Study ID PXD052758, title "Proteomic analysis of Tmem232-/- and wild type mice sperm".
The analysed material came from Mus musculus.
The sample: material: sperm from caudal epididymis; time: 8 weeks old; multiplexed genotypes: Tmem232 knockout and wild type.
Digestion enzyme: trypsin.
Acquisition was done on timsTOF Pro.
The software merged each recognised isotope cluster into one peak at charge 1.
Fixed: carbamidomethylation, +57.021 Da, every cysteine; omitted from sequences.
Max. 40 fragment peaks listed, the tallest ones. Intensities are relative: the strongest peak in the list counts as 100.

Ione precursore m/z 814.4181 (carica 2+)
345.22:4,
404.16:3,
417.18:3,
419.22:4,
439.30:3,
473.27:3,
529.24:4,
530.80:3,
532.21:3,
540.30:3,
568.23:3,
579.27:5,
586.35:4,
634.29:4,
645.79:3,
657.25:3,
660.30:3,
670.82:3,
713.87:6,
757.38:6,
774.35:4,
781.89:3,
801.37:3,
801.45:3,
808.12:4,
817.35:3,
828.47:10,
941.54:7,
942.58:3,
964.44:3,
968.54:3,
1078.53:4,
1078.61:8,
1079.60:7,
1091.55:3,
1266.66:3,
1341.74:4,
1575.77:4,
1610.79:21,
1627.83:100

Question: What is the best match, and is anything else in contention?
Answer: NSSNFHLNQLQGLR
How sure: almost certain

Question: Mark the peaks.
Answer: y3 (345.22); y4 (473.27); b5-H2O (532.21); y5 (586.35); b12^2+ (670.82); y12^2+ (713.87); y13^2+ (757.38); y7 (828.47); y8 (941.54); y9 (1078.61); p (1627.83)

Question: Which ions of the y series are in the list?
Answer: y3, y4, y5, y7, y8, y9, y12 and y13.

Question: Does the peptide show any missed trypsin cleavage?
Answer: None.